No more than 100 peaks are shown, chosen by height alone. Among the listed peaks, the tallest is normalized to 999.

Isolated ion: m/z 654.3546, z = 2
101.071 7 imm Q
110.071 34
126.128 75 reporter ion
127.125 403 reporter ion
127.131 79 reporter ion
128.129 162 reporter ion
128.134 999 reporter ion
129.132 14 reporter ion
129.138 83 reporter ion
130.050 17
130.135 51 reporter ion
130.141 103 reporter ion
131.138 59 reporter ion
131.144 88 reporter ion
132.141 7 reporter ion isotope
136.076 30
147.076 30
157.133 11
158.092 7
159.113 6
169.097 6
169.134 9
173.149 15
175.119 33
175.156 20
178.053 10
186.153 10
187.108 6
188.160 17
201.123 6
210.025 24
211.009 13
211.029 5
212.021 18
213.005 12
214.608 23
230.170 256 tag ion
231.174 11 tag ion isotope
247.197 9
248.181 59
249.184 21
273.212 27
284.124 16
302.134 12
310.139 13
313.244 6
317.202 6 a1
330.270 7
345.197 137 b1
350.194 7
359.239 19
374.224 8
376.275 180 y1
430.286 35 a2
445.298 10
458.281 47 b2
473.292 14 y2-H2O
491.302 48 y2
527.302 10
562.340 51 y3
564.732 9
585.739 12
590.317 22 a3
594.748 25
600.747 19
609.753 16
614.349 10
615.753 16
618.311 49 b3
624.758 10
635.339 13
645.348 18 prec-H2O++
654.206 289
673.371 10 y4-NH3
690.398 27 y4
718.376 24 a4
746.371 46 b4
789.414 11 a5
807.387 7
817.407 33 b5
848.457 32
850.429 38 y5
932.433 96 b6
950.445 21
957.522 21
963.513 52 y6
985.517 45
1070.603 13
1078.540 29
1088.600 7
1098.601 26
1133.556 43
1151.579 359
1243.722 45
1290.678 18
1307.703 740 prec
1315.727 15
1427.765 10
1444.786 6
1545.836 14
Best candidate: (+229.16)-DLC(+57.02)QADK(+229.16), near certain
Elemental formula: C49[13C]8H96N12[15N]2O18S; Theoretical neutral mass: 1306.6957 Da; Intensity explained: 70%; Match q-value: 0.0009; Protein: UDP-glucose 4-epimerase (GALE, Q14376); Position in protein: 170-176; Species: Homo sapiens; Precursor neutral mass: 1306.695 Da; Residues the ladder does not order: none

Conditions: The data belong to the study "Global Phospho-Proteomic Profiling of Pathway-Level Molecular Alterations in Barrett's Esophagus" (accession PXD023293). The sample analysed here came from Homo sapiens. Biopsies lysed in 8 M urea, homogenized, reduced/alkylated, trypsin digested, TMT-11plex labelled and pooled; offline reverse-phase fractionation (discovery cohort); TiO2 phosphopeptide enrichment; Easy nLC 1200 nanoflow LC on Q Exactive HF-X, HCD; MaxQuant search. Conditions of this sample: material: esophageal biopsy; multiplexed: Barrett's esophagus, paired adjacent normal and non-Barrett's control biopsies. The sample was digested using trypsin. The instrument was Q Exactive HF-X. Where isotope peaks gave a fragment's charge, it was converted to its singly charged m/z.